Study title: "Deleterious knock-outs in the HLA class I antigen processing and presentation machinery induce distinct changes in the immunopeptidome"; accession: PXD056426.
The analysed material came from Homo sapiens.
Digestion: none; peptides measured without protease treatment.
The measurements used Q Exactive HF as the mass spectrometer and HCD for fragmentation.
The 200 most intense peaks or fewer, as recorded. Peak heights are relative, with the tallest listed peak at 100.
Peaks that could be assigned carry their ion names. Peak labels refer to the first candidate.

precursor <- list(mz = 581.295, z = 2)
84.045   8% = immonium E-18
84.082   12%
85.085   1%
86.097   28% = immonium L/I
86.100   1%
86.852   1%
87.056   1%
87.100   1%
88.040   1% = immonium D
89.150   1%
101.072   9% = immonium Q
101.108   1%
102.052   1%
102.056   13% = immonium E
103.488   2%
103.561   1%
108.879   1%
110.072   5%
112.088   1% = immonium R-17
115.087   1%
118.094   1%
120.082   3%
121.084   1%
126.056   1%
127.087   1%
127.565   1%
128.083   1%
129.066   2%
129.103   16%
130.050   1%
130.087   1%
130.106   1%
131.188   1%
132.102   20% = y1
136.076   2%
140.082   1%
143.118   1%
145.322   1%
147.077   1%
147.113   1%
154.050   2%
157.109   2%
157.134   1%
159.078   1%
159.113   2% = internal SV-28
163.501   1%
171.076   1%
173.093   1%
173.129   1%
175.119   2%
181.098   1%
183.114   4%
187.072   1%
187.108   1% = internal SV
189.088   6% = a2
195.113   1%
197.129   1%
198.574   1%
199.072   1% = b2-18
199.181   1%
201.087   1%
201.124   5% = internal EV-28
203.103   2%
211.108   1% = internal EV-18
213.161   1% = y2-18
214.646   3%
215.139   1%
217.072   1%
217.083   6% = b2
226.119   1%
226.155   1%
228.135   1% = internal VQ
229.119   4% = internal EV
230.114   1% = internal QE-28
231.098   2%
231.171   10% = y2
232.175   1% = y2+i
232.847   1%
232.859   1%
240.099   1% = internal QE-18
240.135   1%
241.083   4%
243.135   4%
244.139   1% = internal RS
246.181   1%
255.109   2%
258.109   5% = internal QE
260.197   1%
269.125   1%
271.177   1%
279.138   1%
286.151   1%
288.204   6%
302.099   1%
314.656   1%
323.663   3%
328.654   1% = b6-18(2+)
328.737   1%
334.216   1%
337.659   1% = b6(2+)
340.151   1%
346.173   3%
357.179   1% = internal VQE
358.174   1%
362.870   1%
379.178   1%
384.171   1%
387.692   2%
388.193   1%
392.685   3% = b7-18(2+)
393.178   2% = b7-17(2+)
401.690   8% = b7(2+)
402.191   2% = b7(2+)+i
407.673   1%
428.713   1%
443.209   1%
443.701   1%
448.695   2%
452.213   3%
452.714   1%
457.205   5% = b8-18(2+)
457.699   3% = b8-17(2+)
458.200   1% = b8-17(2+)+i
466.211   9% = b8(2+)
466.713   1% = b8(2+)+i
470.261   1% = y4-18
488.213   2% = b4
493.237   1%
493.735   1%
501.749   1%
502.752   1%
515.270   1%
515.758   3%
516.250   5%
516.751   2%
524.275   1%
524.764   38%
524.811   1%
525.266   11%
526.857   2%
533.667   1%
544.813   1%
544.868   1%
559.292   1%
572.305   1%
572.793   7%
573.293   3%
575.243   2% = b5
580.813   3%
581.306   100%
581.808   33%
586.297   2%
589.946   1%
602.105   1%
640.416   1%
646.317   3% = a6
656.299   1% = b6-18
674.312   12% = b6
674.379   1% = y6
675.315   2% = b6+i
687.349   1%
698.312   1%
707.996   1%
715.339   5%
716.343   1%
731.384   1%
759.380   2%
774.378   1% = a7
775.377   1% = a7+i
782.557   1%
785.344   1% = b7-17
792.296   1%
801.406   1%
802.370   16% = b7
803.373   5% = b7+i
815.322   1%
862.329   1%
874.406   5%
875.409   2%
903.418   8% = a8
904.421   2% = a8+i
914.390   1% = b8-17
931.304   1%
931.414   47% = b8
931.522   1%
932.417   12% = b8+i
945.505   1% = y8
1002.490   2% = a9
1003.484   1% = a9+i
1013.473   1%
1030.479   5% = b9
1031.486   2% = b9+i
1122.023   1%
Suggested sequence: SEDRSVQEVL
Estimated probability: 99%
Chemical formula: C47H80N14O20 | Monoisotopic mass: 1160.5673 Da | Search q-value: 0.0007 | Protein: Origin recognition complex subunit 4 (ORC4, O43929) | Location: 257-266 | Organism: Homo sapiens | Precursor neutral mass: 1160.575 Da